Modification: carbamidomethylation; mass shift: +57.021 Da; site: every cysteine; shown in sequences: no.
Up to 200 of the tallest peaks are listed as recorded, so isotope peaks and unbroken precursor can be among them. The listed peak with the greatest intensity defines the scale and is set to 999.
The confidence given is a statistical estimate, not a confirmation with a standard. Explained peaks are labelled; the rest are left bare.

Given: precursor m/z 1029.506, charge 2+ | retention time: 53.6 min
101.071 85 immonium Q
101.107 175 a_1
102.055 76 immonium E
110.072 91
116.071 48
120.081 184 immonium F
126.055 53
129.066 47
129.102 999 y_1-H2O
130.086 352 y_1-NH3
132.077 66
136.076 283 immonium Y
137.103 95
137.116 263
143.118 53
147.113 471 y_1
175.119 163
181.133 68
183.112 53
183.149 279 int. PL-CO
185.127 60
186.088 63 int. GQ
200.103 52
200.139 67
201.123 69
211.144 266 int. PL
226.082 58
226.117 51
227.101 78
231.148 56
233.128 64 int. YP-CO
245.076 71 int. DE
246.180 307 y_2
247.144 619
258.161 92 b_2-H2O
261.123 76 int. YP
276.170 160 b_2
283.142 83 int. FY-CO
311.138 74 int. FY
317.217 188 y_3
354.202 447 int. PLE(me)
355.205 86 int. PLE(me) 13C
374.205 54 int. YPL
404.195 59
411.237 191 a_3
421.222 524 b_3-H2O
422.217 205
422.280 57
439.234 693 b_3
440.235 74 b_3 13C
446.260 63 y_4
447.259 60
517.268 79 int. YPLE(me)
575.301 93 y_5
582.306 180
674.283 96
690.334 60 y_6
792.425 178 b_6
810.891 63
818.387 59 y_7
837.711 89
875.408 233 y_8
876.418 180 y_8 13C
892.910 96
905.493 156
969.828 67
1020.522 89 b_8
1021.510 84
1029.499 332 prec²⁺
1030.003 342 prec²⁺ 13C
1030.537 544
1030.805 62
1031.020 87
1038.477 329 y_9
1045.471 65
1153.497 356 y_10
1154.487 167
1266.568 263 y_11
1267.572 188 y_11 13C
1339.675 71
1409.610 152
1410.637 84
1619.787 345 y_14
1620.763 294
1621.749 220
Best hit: KFYPLE(me)IDYGQDEEAVK
How sure: 85%
Competing matches: none close
Calculated mass: 2056.9993 Da; Intensity explained: 65%; Bonds covered: 13 of 16; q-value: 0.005; Protein's organism: Homo sapiens; Observed mass: 2056.997 Da

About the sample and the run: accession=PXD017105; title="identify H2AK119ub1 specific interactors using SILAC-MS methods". The biological material was derived from Homo sapiens. Recorded for this sample: strain: HEK293T; material: nuclear extract pull-down; extract: mononucleosome pull-down, in-gel digest; bait: H2AK119ub1 mononucleosome and unmodified H2A mononucleosome mixed. Digest: trypsin. The fragmentation method was HCD, and the measurements were made on Q Exactive.